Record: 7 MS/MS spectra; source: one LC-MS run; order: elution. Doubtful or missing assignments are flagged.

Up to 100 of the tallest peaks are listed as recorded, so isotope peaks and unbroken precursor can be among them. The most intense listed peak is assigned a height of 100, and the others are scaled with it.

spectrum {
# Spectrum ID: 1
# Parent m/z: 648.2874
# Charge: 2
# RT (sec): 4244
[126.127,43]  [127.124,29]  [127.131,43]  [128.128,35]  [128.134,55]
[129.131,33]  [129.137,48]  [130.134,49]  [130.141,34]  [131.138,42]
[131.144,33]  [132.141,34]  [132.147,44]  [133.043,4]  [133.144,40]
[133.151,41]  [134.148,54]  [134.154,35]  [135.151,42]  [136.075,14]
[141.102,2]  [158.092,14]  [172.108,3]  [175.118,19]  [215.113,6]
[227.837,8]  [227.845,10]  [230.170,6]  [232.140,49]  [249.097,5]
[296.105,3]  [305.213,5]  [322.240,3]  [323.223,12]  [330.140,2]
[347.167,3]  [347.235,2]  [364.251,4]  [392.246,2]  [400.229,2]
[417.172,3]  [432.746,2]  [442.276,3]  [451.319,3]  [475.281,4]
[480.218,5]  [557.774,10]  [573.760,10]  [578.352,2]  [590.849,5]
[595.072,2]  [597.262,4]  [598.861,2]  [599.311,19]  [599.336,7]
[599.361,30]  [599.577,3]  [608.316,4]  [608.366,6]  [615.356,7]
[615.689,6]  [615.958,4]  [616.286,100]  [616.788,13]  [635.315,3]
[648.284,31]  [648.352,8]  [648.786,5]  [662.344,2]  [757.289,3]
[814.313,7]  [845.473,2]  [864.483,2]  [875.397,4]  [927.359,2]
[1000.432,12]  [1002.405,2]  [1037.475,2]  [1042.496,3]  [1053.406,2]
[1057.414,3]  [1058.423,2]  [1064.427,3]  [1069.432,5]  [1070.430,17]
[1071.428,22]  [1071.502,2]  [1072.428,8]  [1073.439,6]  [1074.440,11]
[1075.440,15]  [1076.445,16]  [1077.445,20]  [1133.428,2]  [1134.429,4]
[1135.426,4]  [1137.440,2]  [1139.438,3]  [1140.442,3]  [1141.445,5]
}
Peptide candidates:
- (+304.21)-SM(+15.99)C(+57.02)YSDGR, probability 99%
Theoretical neutral mass: 1294.5607 Da | Matched intensity: 74% | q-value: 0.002 | Observed mass: 1294.560 Da
Peak annotations: 616.286 precursor-CH4SO 2+, 128.134 reporter, 134.148 reporter, 130.134 reporter, 232.140 y2, 129.137 reporter, 132.147 reporter, 127.131 reporter, 126.127 reporter, 135.151 reporter, 131.138 reporter, 133.151 reporter, 133.144 reporter, 128.128 reporter, 134.154 reporter, 130.141 reporter, 132.141 reporter, 129.131 reporter, 131.144 reporter, 648.284 precursor 2+, 127.124 reporter, 175.118 y1, 158.092 y1-NH3, 136.075 imm. Y, 616.788 precursor-CH4SO 2+ iso1, 1000.432 b6-CH4SO, 215.113 y2-NH3, 305.213 tag ion, 648.786 precursor 2+ iso1, 364.251 a1, 597.262 y5, 133.043 imm. C(cam), 475.281 b2-CH4SO, 757.289 y6, 347.167 y3, 1064.427 b6, 417.172 y4-NH3, 635.315 b3-CH4SO, 330.140 y3-NH3, 392.246 b1

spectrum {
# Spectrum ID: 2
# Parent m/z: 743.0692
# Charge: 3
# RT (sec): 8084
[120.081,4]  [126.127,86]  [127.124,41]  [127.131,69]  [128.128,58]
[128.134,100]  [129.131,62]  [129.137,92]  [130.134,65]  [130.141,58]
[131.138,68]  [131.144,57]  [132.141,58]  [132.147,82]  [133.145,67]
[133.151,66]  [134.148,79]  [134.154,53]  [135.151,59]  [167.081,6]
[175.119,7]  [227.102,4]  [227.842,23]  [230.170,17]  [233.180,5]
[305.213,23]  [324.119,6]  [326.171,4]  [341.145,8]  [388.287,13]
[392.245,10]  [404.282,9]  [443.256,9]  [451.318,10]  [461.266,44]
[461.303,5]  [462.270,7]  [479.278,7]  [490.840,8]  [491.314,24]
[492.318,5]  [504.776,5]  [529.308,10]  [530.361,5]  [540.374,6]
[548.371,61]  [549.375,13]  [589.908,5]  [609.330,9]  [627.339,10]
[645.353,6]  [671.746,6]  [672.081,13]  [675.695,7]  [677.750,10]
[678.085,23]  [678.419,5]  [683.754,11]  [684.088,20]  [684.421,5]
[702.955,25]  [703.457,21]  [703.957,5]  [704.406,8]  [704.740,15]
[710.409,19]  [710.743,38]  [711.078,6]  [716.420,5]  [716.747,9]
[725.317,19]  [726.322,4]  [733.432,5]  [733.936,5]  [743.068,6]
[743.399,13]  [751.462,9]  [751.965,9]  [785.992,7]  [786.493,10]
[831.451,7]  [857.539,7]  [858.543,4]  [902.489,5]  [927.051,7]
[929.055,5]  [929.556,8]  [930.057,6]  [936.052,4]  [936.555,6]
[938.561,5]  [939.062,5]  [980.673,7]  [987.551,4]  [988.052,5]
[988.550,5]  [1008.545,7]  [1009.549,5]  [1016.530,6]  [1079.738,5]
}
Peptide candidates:
- (+304.21)-SS(+79.97)PS(+79.97)PEVVK(+304.21)PK(+304.21), probability 99%
Theoretical neutral mass: 2226.1884 Da | Matched intensity: 78% | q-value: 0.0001 | Observed mass: 2226.186 Da
Peak annotations: 128.134 reporter, 129.137 reporter, 126.127 reporter, 132.147 reporter, 134.148 reporter, 127.131 reporter, 131.138 reporter, 133.145 reporter, 133.151 reporter, 130.134 reporter, 129.131 reporter, 548.371 y2, 135.151 reporter, 132.141 reporter, 130.141 reporter, 128.128 reporter, 131.144 reporter, 134.154 reporter, 461.266 b2-H3PO4, 127.124 reporter, 710.743 precursor-H3PO4 3+ iso1, 702.955 y7 2+, 305.213 tag ion, 703.457 y7 2+ iso1, 710.409 precursor-H3PO4 3+, 725.317 b4-H3PO4, 549.375 y2 iso1, 743.399 precursor 3+ iso1, 451.318 y1, 392.245 b1, 786.493 y9-H3PO4 2+ iso1, 490.840 y3 2+, 785.992 y9-H3PO4 2+, 462.270 b2-H3PO4 iso1, 857.539 int(PEVVK(+304.21)), 980.673 y3, 540.374 y4 2+, 743.068 precursor 3+, 711.078 precursor-H3PO4 3+ iso2, 530.361 y2-H2O, 703.957 y7 2+ iso2, 1079.738 y4, 589.908 y5 2+, 858.543 int(PEVVK(+304.21)) iso1, 326.171 int(PEV), 726.322 b4-H3PO4 iso1

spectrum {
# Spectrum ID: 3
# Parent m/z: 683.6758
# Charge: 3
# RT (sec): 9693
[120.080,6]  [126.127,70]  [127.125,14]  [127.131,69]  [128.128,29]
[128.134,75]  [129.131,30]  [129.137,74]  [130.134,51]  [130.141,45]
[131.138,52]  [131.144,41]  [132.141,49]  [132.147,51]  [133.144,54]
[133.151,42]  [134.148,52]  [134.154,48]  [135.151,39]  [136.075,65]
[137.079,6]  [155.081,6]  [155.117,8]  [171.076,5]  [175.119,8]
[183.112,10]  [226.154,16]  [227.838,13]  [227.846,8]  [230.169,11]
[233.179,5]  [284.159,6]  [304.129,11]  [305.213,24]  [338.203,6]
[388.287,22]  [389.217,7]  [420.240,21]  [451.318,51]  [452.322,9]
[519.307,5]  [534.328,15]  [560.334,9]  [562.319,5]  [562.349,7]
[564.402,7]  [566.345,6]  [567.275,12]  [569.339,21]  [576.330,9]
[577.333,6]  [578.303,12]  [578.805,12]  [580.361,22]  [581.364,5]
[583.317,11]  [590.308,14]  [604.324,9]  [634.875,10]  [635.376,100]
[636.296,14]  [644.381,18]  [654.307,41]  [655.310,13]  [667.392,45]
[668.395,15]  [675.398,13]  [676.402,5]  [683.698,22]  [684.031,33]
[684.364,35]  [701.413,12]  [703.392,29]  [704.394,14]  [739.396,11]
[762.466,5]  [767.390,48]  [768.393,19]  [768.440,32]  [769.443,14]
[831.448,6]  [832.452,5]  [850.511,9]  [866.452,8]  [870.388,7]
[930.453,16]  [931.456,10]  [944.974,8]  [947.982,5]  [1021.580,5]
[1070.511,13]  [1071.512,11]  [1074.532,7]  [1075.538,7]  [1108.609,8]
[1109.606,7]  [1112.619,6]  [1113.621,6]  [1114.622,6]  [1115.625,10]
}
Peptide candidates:
- (+304.21)-DM(+15.99)SLYAS(+79.97)LTSEK(+304.21), probability 99%
Theoretical neutral mass: 2048.0034 Da | Matched intensity: 70% | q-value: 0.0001 | Observed mass: 2048.006 Da
Peak annotations: 128.134 reporter, 129.137 reporter, 126.127 reporter, 127.131 reporter, 136.075 imm. Y, 133.144 reporter, 131.138 reporter, 134.148 reporter, 132.147 reporter, 451.318 y1, 130.134 reporter, 132.141 reporter, 767.390 b4, 134.154 reporter, 667.392 y3, 130.141 reporter, 133.151 reporter, 654.307 b3, 131.144 reporter, 135.151 reporter, 768.440 y4, 129.131 reporter, 703.392 b4-CH4SO, 128.128 reporter, 305.213 tag ion, 580.361 y2, 420.240 b1, 768.393 b4 iso1, 930.453 b5, 668.395 y3 iso1, 636.296 b3-H2O, 704.394 b4-CH4SO iso1, 127.125 reporter, 590.308 b3-CH4SO, 769.443 y4 iso1, 1070.511 b7-H3PO4, 655.310 b3 iso1, 567.275 b2, 1071.512 b7-H3PO4 iso1, 739.396 a4, 931.456 b5 iso1, 452.322 y1 iso1, 866.452 b5-CH4SO, 562.349 y2-H2O, 137.079 imm. Y iso1, 581.364 y2 iso1, 1021.580 y7-H3PO4

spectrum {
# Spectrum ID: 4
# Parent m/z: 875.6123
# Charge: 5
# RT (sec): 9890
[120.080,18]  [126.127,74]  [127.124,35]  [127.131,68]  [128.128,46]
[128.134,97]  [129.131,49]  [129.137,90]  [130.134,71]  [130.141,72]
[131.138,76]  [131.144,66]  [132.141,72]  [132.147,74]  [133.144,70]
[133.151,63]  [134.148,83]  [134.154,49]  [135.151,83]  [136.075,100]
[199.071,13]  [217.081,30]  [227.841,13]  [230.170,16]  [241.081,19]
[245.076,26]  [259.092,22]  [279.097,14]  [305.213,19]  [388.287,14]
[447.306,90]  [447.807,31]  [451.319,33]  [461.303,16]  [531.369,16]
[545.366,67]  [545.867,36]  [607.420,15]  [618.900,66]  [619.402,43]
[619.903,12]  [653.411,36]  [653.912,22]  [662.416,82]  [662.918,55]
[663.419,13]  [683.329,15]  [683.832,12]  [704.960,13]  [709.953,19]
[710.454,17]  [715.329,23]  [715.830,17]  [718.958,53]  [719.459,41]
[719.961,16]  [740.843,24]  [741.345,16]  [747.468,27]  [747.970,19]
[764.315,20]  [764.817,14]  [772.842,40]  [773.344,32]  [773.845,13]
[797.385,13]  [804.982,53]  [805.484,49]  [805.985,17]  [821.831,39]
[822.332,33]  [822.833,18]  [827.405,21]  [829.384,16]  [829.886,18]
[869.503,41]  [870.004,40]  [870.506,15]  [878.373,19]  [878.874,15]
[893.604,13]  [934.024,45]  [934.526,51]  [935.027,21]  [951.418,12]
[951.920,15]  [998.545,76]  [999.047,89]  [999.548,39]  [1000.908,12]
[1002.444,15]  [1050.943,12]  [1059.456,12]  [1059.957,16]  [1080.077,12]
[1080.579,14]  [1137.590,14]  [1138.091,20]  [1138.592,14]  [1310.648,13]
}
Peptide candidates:
- (+304.21)-GVK(+304.21)PVFSIGDEEEYDTDEIDSSSM(+15.99)S(+79.97)DDDRK(+304.21), probability 55%
- (+304.21)-GVK(+304.21)PVFSIGDEEEYDTDEIDSSS(+79.97)M(+15.99)SDDDRK(+304.21), probability 40%
Observed mass: 4373.025 Da
Peak annotations (first sequence): 136.075 imm. Y, 128.134 reporter, 129.137 reporter, 447.306 b3 2+, 999.047 b13 2+ iso1, 135.151 reporter, 134.148 reporter, 662.416 b7 2+, 131.138 reporter, 998.545 b13 2+, 126.127 reporter, 132.147 reporter, 130.141 reporter, 132.141 reporter, 130.134 reporter, 133.144 reporter, 127.131 reporter, 545.366 b5 2+, 131.144 reporter, 618.900 b6 2+, 133.151 reporter, 662.918 b7 2+ iso1, 718.958 b8 2+, 804.982 b10 2+, 934.526 b12 2+ iso1, 129.131 reporter, 805.484 b10 2+ iso1, 134.154 reporter, 128.128 reporter, 934.024 b12 2+, 619.402 b6 2+ iso1, 719.459 b8 2+ iso1, 869.503 b11 2+, 870.004 b11 2+ iso1, 772.842 y11-H3PO4 2+, 999.548 b13 2+ iso2, 821.831 y11 2+, 545.867 b5 2+ iso1, 653.411 b7-H2O 2+, 127.124 reporter, 451.319 y1, 822.332 y11 2+ iso1, 773.344 y11-H3PO4 2+ iso1, 447.807 b3 2+ iso1, 217.081 int(DT), 747.468 b9 2+, 245.076 int(DE), 715.329 y10-H3PO4 2+, 259.092 int(EE), 653.912 b7-H2O 2+ iso1, 935.027 b12 2+ iso2, 1138.091 b15 2+ iso1, 764.315 y10 2+, 241.081 int(EE-H2O), 878.373 y12 2+, 709.953 b8-H2O 2+, 747.970 b9 2+ iso1, 305.213 tag ion, 829.886 y12-H3PO4 2+ iso1, 120.080 imm. F, 822.833 y11 2+ iso2, 805.985 b10 2+ iso2, 710.454 b8-H2O 2+ iso1, 715.830 y10-H3PO4 2+ iso1, 829.384 y12-H3PO4 2+, 719.961 b8 2+ iso2, 1059.957 y16-H3PO4 2+ iso1, 461.303 b2, 878.874 y12 2+ iso1, 607.420 y2, 951.920 y14-H3PO4 2+ iso1, 870.506 b11 2+ iso2, 1080.579 b14 2+ iso1, 1137.590 b15 2+, 279.097 int(YD), 764.817 y10 2+ iso1, 1138.592 b15 2+ iso2, 199.071 int(DT-H2O), 663.419 b7 2+ iso2, 893.604 b3, 773.845 y11-H3PO4 2+ iso2, 951.418 y14-H3PO4 2+, 619.903 b6 2+ iso2, 1059.456 y16-H3PO4 2+, 1080.077 b14 2+

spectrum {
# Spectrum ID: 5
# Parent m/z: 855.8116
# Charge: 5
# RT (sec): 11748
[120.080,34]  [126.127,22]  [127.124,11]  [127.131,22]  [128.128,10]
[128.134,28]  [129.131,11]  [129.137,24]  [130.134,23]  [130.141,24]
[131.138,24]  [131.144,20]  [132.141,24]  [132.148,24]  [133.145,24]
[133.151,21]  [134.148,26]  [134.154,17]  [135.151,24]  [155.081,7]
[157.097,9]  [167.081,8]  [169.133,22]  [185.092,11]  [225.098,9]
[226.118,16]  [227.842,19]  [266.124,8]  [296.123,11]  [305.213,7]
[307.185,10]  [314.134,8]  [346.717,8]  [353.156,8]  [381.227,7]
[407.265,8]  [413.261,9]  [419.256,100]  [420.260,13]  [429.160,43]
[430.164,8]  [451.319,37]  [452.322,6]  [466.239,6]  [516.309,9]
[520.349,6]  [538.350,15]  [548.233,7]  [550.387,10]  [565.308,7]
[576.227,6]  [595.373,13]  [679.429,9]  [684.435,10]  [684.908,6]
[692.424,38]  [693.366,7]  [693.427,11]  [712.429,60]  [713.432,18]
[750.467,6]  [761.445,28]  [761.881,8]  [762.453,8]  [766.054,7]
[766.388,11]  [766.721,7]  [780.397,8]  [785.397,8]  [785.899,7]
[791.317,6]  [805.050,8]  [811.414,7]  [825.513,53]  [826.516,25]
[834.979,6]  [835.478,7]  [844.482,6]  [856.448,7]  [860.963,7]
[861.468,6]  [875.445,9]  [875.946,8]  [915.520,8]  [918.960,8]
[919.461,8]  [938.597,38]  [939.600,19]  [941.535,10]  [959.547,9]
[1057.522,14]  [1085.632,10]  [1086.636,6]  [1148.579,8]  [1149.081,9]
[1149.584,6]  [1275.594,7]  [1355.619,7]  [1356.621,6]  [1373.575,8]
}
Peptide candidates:
- (+304.21)-NPPVLIM(+15.99)NDS(+79.97)EGPVPSEDFSGAVLSHQPTS(+79.97)PGSK(+304.21), probability 95%
Theoretical neutral mass: 4274.0141 Da | Matched intensity: 81% | Observed mass: 4274.022 Da
Peak annotations: 419.256 b1, 712.429 b4, 825.513 b5, 429.160 int(PSED), 692.424 y4, 938.597 b6, 451.319 y1, 120.080 imm. F, 128.134 reporter, 761.445 y5-H3PO4, 134.148 reporter, 826.516 b5 iso1, 129.137 reporter, 135.151 reporter, 132.141 reporter, 130.141 reporter, 132.148 reporter, 133.145 reporter, 131.138 reporter, 130.134 reporter, 126.127 reporter, 127.131 reporter, 133.151 reporter, 131.144 reporter, 939.600 b6 iso1, 713.432 b4 iso1, 134.154 reporter, 226.118 int(QP), 538.350 y2, 1057.522 y7, 420.260 b1 iso1, 595.373 y3, 296.123 int(PSE-H2O), 185.092 int(PS), 693.427 y4 iso1, 127.124 reporter, 129.131 reporter, 128.128 reporter, 1085.632 b7, 684.435 a4, 959.547 y7-H3PO4, 157.097 int(PS-CO), 875.445 y14 2+, 225.098 int(SH), 516.309 b2, 314.134 int(PSE), 167.081 int(PS-H2O), 353.156 int(SHQ), 918.960 y15 2+, 266.124 int(HQ), 919.461 y15 2+ iso1, 875.946 y14 2+ iso1, 407.265 int(PPVL), 346.717 y4 2+, 430.164 int(PSED) iso1, 762.453 y5-H3PO4 iso1, 761.881 y11 2+, 155.081 int(GP), 811.414 y12 2+, 381.227 y5-H3PO4 2+, 305.213 tag ion, 576.227 int(PSEDF), 1086.636 b7 iso1, 452.322 y1 iso1, 520.349 int(PPVLI), 466.239 int(LSHQ)

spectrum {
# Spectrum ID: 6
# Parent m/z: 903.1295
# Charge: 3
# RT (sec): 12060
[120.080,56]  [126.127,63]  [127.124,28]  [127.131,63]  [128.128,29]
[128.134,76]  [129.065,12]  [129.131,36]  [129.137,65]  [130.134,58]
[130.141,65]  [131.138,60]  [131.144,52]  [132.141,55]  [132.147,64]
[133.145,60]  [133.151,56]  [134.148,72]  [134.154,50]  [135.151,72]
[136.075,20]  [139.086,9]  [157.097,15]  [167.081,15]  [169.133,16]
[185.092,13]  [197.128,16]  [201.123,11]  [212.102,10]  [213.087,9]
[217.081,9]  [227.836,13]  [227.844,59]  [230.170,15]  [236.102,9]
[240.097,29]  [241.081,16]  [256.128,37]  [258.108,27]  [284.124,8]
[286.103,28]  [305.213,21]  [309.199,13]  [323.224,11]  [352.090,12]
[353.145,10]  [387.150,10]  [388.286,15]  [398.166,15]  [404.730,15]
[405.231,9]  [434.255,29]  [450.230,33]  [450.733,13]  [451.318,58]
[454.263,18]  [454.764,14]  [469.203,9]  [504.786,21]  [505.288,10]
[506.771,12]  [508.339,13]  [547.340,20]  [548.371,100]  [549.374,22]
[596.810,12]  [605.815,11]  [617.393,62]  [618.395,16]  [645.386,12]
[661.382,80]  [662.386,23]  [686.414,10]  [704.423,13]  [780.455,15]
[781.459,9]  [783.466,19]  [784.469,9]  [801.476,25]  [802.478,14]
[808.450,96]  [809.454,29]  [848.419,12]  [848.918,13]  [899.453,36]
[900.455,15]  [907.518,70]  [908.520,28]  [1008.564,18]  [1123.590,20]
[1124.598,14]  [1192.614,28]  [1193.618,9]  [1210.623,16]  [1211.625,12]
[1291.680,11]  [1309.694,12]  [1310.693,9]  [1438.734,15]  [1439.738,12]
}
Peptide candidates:
- (+304.21)-ELNFVTDSVEQELPSS(+79.97)PK(+304.21), probability 99%
Theoretical neutral mass: 2706.3650 Da | Matched intensity: 81% | Observed mass: 2706.367 Da
Peak annotations: 548.371 y2, 808.450 b4, 661.382 b3, 128.134 reporter, 135.151 reporter, 134.148 reporter, 907.518 b5, 130.141 reporter, 129.137 reporter, 132.147 reporter, 127.131 reporter, 126.127 reporter, 617.393 y3-H3PO4, 133.145 reporter, 131.138 reporter, 130.134 reporter, 451.318 y1, 120.080 imm. F, 133.151 reporter, 132.141 reporter, 131.144 reporter, 134.154 reporter, 899.453 y5, 129.131 reporter, 450.230 y5 2+, 434.255 b1, 809.454 b4 iso1, 128.128 reporter, 240.097 int(EQ-H2O), 127.124 reporter, 1192.614 b8-H2O, 908.520 b5 iso1, 258.108 int(EQ), 801.476 y5-H3PO4, 662.386 b3 iso1, 549.374 y2 iso1, 305.213 tag ion, 1123.590 b7, 547.340 b2, 1008.564 b6, 1210.623 b8, 618.395 y3-H3PO4 iso1, 900.455 y5 iso1, 780.455 a4, 167.081 int(PS-H2O), 157.097 int(PS-CO), 1438.734 b10, 802.478 y5-H3PO4 iso1, 1124.598 b7 iso1, 704.423 y4-H3PO4, 185.092 int(PS), 309.199 y3-H3PO4 2+, 450.733 y5 2+ iso1, 1439.738 b10 iso1, 1309.694 b9, 1211.625 b8 iso1, 352.090 int(PSS(+79.97)), 506.771 y6 2+, 1291.680 b9-H2O, 201.123 int(VT), 387.150 int(EQE), 1193.618 b8-H2O iso1, 217.081 int(TD), 781.459 a4 iso1, 1310.693 b9 iso1

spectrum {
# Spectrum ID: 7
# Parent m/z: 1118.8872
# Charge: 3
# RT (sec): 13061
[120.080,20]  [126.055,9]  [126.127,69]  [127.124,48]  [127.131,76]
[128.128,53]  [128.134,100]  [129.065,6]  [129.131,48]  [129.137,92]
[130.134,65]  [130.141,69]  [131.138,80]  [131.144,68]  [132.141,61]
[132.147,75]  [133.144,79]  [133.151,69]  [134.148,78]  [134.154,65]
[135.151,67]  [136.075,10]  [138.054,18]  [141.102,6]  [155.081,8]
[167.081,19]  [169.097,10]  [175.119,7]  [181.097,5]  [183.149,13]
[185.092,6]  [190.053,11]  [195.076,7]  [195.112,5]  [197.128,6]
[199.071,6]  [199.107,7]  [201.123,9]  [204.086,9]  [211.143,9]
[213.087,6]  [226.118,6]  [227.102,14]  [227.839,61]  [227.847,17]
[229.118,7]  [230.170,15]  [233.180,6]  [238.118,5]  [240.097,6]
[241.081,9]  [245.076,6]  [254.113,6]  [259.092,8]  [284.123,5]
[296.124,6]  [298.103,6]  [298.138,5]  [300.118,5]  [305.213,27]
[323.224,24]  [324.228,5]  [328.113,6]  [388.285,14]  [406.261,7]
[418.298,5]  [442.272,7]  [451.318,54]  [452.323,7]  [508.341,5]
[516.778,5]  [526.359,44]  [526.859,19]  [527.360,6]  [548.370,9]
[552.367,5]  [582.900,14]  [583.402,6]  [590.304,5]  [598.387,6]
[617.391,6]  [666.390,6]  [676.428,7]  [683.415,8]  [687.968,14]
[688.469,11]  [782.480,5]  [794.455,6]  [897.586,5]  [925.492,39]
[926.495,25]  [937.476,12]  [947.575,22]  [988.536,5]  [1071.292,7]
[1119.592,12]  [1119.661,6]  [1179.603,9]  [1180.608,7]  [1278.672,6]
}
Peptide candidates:
- (+304.21)-TISEDSIEVLS(+79.97)TC(+57.02)PSEALIPDDFK(+304.21), probability 45%
- (+304.21)-TISEDSIEVLSTC(+57.02)PS(+79.97)EALIPDDFK(+304.21), probability 30%
- (+304.21)-TISEDSIEVLST(+79.97)C(+57.02)PSEALIPDDFK(+304.21), probability 20%
Observed mass: 3353.640 Da
Peak annotations (first sequence): 128.134 reporter, 129.137 reporter, 131.138 reporter, 133.144 reporter, 134.148 reporter, 127.131 reporter, 132.147 reporter, 126.127 reporter, 130.141 reporter, 133.151 reporter, 131.144 reporter, 135.151 reporter, 130.134 reporter, 134.154 reporter, 132.141 reporter, 451.318 y1, 128.128 reporter, 127.124 reporter, 129.131 reporter, 925.492 y5, 305.213 tag ion, 926.495 y5 iso1, 120.080 imm. F, 937.476 b6, 1179.603 b8, 406.261 b1, 1180.608 b8 iso1, 452.323 y1 iso1, 598.387 y2, 1278.672 b9

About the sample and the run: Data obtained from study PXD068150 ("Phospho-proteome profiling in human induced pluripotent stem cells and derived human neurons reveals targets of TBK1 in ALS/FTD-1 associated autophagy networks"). Species of origin: Homo sapiens. Experimental condition: method: TMTpro 18-plex, Orbitrap HCD MS2. The protease here was trypsin. The peptide ions were fragmented by HCD.